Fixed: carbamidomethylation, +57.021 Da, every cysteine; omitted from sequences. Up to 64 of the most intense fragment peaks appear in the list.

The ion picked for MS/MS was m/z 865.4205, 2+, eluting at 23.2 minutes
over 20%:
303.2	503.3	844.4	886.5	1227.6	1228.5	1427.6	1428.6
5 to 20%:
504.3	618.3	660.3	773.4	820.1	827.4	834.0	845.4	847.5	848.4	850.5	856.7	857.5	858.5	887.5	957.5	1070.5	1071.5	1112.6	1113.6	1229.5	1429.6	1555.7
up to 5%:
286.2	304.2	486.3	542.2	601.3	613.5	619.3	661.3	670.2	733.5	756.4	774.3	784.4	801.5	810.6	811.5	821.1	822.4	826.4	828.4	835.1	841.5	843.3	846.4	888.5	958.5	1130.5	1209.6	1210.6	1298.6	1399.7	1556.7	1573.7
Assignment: SCQQRLLPEDAEQR, probability 99%
Mods: only the fixed ones; Elemental formula: C69H116N24O26S; Monoisotopic mass: 1728.8213 Da; Precursor mass error: +3.0 ppm; Share of listed intensity explained: 76%; Cleavages seen: 8 of 13; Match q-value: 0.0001; Precursor neutral mass: 1728.826 Da
Ion assignments:
286.2	y2-NH3
303.2	y2
503.3	y4
601.3	y5-NH3
618.3	y5
619.3	y5 M+1
660.3	b5
661.3	b5 M+1
756.4	b6-NH3
773.4	b6
774.3	b6 M+1
826.4	y7-H2O
827.4	y7-NH3
828.4	y7-NH3 M+1
844.4	y7
845.4	y7 M+1
856.7	precursor-H2O 2+
886.5	b7
887.5	b7 M+1
957.5	y8
958.5	y8 M+1
1070.5	y9
1071.5	y9 M+1
1112.6	b9
1113.6	b9 M+1
1210.6	b10-NH3
1227.6	b10
1228.5	b10 M+1
1298.6	b11
1399.7	a12
1427.6	b12
1428.6	b12 M+1
1555.7	b13
1556.7	b13 M+1

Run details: Conditions of this sample: run type: standard; material: synthetic tryptic peptide pool. The peptide ions were fragmented by CID; the mass spectrometer was Orbitrap Fusion ETD. Fragment tolerance: 0.5 m/z. The sample consists of synthetic peptides.